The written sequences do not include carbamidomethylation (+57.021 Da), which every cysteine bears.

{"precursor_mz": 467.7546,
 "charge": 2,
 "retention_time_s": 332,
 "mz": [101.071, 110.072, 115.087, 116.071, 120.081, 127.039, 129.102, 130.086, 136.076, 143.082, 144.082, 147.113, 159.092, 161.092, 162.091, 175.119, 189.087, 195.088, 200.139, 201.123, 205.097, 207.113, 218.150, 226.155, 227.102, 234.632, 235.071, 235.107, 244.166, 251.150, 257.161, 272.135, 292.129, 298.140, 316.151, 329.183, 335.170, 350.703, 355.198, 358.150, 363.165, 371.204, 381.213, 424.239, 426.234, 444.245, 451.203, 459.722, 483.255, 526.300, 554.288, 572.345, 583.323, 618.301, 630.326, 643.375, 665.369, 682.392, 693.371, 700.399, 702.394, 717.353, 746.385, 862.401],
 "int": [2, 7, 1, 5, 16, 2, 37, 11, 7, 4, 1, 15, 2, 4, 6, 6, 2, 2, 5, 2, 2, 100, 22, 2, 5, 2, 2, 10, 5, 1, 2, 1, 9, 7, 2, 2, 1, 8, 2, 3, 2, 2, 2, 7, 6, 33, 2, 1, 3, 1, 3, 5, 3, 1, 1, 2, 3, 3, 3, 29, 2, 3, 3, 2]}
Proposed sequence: SFGAKPEAK
Reliability: 99%
Modifications: none
Chemical formula: C42H67N11O13
Calculated mass: 933.4920 Da
Error: +2.8 ppm
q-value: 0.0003
From protein: Uncharacterized protein (CHLRE_12g484900v5, A0A2K3D1R4)
Fragment matches: 120.081 = imm. F; 129.102 = y1-H2O+; 130.086 = y1-NH3+; 147.113 = y1+; 200.139 = y2-H2O+; 201.123 = y2-NH3+; 205.097 = int(FG); 207.113 = a2+; 218.150 = y2+; 226.155 = int(KP); 227.102 = int(PE); 235.107 = b2+; 257.161 = int(GAK); 292.129 = b3+; 298.140 = int(PEA); 329.183 = y3-H2O+; 335.170 = a4+; 350.703 = y7++; 355.198 = int(KPE); 363.165 = b4+; 424.239 = y8++; 426.234 = y4-H2O+; 444.245 = y4+; 572.345 = y5+; 643.375 = y6+; 682.392 = y7-H2O+; 700.399 = y7+; 717.353 = b7+

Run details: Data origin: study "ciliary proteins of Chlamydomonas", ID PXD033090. organism=Chlamydomonas reinhardtii. Recorded for this sample: strain: 21gr (CC-1690, mt+); genotype: wild type; material: cilia. Peptides were produced with trypsin as the protease. Data were collected with HCD fragmentation on Q Exactive HF.